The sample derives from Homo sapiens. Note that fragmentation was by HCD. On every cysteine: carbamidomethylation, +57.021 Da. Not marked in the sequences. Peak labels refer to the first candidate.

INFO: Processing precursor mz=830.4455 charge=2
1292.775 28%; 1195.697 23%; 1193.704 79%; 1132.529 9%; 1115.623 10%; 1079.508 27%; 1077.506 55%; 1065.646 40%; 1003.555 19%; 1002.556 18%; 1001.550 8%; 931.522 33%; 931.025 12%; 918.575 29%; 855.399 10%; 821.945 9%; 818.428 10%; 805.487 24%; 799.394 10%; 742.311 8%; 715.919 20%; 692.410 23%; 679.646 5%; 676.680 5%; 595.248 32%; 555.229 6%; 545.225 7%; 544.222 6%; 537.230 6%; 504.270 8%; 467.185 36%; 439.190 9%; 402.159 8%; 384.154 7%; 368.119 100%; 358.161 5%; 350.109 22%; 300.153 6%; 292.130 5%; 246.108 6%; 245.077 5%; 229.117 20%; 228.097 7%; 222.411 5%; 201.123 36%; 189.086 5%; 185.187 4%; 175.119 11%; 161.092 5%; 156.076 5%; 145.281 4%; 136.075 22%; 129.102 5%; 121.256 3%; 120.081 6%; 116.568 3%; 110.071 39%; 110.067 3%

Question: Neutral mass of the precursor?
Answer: M = (m/z − 1.00728) × 2 = 1658.876 Da.

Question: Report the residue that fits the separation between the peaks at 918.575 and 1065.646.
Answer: Observed difference: 147.071. Matching residue: phenylalanine (F). Residue mass: 147.068.

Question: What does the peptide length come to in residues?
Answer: 13 residues.

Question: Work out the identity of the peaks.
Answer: 110.071: imm(H), 120.081: imm(F), 136.075: imm(Y), 175.119: y1, 292.130: int YQ, 350.109: b3-H2O, 368.119: b3, 439.190: a4, 467.185: b4, 595.248: b5, 692.410: y5, 742.311: b6, 805.487: y6, 855.399: b7, 918.575: y7, 1065.646: y8, 1193.704: y9, 1292.775: y10

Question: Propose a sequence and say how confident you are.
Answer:
1) DDHVQFLIYQILR - 0.99

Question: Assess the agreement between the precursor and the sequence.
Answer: m/z calculated: 830.4463. Resulting error: -1.0 ppm.

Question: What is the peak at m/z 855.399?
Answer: m/z: 855.399 | Ion: b7 | Description: the first 7 residues (DDHVQFL), charge 1+

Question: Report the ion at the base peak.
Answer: m/z 368.119 is b3: the first 3 residues (DDH), charge 1+.